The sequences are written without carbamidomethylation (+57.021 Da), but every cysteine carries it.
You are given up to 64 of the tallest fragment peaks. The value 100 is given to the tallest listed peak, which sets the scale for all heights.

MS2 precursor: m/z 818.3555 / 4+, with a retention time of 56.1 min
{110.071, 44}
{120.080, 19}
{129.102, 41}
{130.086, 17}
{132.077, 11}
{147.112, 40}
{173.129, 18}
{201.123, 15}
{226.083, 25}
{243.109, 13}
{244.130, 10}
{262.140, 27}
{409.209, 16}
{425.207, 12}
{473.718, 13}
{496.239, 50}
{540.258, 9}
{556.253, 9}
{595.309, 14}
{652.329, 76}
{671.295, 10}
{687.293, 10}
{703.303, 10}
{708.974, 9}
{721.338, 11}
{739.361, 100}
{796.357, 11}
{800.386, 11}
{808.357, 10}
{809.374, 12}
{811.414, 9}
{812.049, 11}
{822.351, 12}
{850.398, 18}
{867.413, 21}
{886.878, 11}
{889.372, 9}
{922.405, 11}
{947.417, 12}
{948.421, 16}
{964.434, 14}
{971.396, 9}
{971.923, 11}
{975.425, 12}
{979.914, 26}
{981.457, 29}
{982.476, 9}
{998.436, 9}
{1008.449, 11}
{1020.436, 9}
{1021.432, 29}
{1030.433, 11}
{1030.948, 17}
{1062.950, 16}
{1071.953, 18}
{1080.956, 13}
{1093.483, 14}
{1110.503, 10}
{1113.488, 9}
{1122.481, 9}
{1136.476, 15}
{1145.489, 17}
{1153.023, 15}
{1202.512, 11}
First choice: M[+15.9949]TVAHM[+15.9949]WFDNQIHEADTTENQSGVSFDK
Certainty: 95%
Chemical formula: C139H204N38O50S2
Theoretical neutral mass: 3269.4030 Da
Mass error: -3.1 ppm
Intensity explained: 72%
Observed mass: 3269.393 Da
Residues the ladder does not order: M1-H5, M6-W7, F8-H13
Peak annotations: 110.071 imm. H, 120.080 imm. F, 129.102 y1-H2O, 130.086 y1-NH3, 147.112 y1, 173.129 TV-CO internal, 201.123 TV internal, 243.109 NQ internal, 244.130 y2-H2O, 262.140 y2, 409.209 y3, 425.207 y8-H2O²⁺, 496.239 y4, 556.253 b5, 595.309 y5, 652.329 y6, 687.293 b17³⁺, 739.361 y7, 822.351 b13²⁺, 850.398 y8-NH3, 867.413 y8, 886.878 b14²⁺, 889.372 b7, 922.405 b15²⁺, 964.434 y9-NH3, 971.396 b16-NH3²⁺, 979.914 b16²⁺, 981.457 y9, 1021.432 b17-H2O²⁺, 1030.433 b17²⁺, 1071.953 b18-H2O²⁺, 1080.956 b18²⁺, 1093.483 y10-NH3, 1110.503 y10, 1136.476 b19-H2O²⁺, 1145.489 b19²⁺, 1202.512 b20²⁺

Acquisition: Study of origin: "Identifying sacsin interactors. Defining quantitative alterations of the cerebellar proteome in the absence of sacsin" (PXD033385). Organisms in this study: Homo sapiens and Mus musculus. Conditions of this sample: strain: C57BL/6; material: cerebellum; genotype: wild type; extract: whole tissue lysate (8 M urea); method: Orbitrap Exploris 480. Digest: trypsin. The peptide ions were fragmented by HCD.